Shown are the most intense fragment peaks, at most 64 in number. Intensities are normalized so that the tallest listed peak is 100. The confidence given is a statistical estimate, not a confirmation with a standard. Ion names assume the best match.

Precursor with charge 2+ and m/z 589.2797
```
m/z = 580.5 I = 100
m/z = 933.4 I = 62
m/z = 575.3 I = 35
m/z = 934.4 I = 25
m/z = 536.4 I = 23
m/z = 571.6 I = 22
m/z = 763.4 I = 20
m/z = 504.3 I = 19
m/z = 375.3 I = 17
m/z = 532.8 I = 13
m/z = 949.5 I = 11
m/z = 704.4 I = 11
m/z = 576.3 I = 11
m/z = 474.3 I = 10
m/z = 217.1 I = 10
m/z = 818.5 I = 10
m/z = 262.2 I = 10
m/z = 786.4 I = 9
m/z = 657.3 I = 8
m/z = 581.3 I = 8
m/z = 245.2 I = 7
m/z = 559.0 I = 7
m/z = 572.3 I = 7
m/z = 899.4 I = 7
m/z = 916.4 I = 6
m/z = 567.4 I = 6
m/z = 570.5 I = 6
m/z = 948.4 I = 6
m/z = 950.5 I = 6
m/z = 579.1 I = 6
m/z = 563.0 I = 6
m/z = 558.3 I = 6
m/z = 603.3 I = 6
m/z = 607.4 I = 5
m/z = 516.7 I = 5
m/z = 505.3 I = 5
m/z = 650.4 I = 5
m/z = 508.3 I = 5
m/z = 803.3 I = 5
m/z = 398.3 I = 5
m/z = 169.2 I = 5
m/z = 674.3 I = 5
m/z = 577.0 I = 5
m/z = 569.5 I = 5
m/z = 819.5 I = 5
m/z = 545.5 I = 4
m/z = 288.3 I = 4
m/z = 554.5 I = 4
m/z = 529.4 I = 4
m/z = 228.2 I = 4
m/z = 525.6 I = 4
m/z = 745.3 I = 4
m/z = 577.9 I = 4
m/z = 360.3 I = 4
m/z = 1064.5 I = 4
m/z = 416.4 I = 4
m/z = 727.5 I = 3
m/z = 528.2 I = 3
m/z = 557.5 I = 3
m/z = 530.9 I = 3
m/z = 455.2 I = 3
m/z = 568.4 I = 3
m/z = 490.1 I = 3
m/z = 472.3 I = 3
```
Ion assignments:
ion	m/z
y2	262.2
y3	375.3
y4	504.3
y5	575.3
y5(2+)	288.3
y6	704.4
y7	818.5
y8	933.4
y9	1064.5
y9(2+)	532.8
b3	360.3
b4	474.3
b5	603.3
b6	674.3
b7	803.3
y5-NH3	558.3
b6-NH3	657.3
b7-NH3	786.4
b8-NH3	899.4
a2	217.1
p-H2O(2+)	580.5
y4 iso1	505.3
y5 iso1	576.3
y7 iso1	819.5
y8 iso1	934.4
Leading candidate: LMDNEAELSR
Assignment confidence: confident
Modifications: none
Cleavages seen: 8 of 9
Observed mass: 1176.545 Da
Order taken from the database: S9-R10

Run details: Sampled organism(s): Magallana gigas. Sample details: material: gill mitochondria; extract: phosphoprotein-enriched mitochondrial proteins. Proteins were proteolysed with trypsin. Fragment masses are of low resolution, good to about 0.5 m/z.